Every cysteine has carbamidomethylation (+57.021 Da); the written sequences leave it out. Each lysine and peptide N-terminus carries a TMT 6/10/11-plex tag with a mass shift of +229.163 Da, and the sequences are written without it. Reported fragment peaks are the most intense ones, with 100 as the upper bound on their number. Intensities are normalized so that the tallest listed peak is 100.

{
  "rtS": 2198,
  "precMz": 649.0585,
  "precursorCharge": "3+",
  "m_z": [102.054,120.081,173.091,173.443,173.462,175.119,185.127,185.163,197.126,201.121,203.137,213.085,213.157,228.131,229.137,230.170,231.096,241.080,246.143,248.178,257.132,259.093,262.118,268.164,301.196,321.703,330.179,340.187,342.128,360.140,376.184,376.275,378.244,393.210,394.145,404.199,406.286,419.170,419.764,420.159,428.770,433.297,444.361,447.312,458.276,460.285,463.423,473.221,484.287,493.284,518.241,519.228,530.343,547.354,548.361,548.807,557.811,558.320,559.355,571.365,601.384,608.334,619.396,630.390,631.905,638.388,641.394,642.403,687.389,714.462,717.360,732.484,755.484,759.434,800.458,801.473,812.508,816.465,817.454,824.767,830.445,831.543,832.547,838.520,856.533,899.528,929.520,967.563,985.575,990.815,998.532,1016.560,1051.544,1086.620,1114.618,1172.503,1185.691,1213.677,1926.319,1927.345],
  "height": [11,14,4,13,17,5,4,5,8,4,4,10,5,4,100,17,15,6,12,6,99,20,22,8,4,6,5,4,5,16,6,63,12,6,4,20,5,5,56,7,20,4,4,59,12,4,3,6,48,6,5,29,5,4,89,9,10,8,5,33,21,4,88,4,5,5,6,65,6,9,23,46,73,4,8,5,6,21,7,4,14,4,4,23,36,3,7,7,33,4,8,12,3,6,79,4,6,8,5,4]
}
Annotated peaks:
ion	m/z
y1	376.275
y2	447.312
y3	548.361
y4	619.396
y5	732.484
y6	831.543
b2	458.276
b3	571.365
b4	642.403
b5	755.484
b6	856.533
b7	985.575
b8	1114.618
b9	1213.677
y3-H2O	530.343
y4-H2O	601.384
y4-H2O(2+)	301.196
b6-H2O	838.520
b7-H2O	967.563
a8	1086.620
a9	1185.691
internal-AT	173.091
internal-IA	185.127
internal-VI-CO	185.163
internal-TE-H2O	213.085
internal-VI	213.157
internal-TE	231.096
internal-EE-H2O	241.080
internal-EE	259.093
internal-TEE-H2O	342.128
internal-TEE	360.140
internal-LTEE	473.221
imm. E	102.054
intact tag	230.170
y6 13C	832.547
ID: EVIALTEEVLATAK
Estimated probability: 99%
Mods: only the fixed ones
Elemental formula: C82[13C]8H155N17[15N]2O27
Calculated mass: 1944.1549 Da
Share of listed intensity explained: 53%
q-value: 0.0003
Stretches of unproven order: E1-V2

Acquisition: The sample is from Arabidopsis thaliana. Proteins were subjected to digestion with trypsin. Instrument and fragmentation method: Q Exactive, HCD.